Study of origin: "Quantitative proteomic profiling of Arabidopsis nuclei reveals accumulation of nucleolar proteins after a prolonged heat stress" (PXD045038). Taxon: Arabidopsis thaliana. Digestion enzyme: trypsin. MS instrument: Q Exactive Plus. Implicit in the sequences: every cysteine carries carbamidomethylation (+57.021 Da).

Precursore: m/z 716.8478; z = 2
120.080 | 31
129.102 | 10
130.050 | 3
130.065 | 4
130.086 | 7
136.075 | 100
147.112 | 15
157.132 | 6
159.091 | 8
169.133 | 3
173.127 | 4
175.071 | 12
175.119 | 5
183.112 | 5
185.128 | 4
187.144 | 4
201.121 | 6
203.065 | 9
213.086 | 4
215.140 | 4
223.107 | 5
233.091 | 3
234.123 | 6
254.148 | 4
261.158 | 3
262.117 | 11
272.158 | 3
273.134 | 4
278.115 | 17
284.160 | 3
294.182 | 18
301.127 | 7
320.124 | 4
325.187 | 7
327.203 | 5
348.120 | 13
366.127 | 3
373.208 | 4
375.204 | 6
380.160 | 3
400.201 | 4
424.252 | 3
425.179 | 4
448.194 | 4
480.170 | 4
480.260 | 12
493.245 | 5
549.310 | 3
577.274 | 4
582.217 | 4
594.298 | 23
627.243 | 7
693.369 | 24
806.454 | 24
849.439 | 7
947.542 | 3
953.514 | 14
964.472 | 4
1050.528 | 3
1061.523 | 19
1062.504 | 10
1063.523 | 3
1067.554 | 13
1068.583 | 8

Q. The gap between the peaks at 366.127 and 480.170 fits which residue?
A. The observed gap, 114.043, agrees with the residue mass of asparagine (N), 114.043.

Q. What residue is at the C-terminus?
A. The residue is lysine (K).

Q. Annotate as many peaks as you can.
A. imm F = 120.080; y1-18 = 129.102; y1-17 = 130.086; imm Y = 136.075; y1 = 147.112; imm W = 159.091; a2 = 175.071; b2 = 203.065; NF-28 internal = 234.123; FL internal = 261.158; NF internal = 262.117; NW-28 internal = 273.134; YN internal = 278.115; y2 = 294.182; NW internal = 301.127; LVN internal = 327.203; b3-18 = 348.120; b3 = 366.127; YNF internal = 425.179; NWF internal = 448.194; b4 = 480.170; y3 = 480.260; y4-17 = 577.274; y4 = 594.298; b5 = 627.243; y5 = 693.369; y6 = 806.454; y7 = 953.514; y8-17 = 1050.528; y8 = 1067.554

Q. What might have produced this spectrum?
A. DSYNFLVNWFK (high)

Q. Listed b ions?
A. b2, b3, b4 and b5.

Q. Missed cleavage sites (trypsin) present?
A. Zero missed sites.